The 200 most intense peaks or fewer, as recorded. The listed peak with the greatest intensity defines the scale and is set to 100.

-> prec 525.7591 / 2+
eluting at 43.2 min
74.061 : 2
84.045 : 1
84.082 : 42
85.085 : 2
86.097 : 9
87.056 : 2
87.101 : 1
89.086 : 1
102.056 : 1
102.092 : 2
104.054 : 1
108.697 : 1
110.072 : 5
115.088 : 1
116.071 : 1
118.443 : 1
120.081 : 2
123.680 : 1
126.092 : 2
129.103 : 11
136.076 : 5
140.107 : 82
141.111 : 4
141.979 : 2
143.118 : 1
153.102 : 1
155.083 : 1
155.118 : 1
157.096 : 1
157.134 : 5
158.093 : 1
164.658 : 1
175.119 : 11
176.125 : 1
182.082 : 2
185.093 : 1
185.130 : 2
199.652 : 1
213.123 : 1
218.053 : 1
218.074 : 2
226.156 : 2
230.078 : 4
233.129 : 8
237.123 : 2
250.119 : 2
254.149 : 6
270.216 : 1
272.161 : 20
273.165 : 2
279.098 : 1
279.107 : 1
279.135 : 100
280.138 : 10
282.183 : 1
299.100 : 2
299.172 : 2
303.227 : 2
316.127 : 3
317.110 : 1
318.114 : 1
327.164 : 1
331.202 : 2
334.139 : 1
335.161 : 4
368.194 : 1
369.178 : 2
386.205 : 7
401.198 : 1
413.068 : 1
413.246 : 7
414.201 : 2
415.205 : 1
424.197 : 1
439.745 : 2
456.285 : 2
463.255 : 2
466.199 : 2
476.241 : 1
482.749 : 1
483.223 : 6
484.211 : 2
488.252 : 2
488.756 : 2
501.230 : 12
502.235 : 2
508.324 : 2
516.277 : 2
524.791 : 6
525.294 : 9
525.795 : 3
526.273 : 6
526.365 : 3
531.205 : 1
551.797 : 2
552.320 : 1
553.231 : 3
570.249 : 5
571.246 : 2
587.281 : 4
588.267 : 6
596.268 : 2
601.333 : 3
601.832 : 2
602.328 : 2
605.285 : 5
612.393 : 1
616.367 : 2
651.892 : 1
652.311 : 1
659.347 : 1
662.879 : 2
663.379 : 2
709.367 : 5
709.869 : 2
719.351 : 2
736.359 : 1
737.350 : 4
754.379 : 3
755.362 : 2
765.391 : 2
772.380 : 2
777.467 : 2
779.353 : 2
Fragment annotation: y1+ 182.082 | y2+ 279.135 | y3+ 463.255 | y6+ 779.353 | b2+ 272.161 | b3+ 386.205 | b4+ 501.230 | b5+ 588.267 | b6+ 772.380 | b2-H2O+ 254.149 | b3-H2O+ 368.194 | b3-NH3+ 369.178 | b4-H2O+ 483.223 | b4-NH3+ 484.211 | b5-H2O+ 570.249 | b6-H2O+ 754.379 | b6-NH3+ 755.362 | NDS-H2O internal 299.100 | NDS internal 317.110 | K[Propionyl]ND internal 414.201 | immonium N 87.056 | immonium Y 136.076 | b2+ M+1 273.165 | y2+ M+1 280.138 | K[Propionyl]ND internal M+1 415.205 | b4+ M+1 502.235
Best candidate: SK[Propionyl]NDSK[Propionyl]PY, 90%
Formula: C46H71N11O17
Precursor error: +0.7 ppm
Intensity explained: 36%
Bond coverage: 6 of 7
Observed mass: 1049.504 Da
Stretches of unproven order: S1-K2

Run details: The origin of the sample is Homo sapiens. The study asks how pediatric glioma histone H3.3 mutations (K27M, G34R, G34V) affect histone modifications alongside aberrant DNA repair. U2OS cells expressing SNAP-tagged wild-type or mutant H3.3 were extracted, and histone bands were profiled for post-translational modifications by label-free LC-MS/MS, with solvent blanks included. The peptides come from proteins digested with trypsin. Setup: Q Exactive HF, HCD.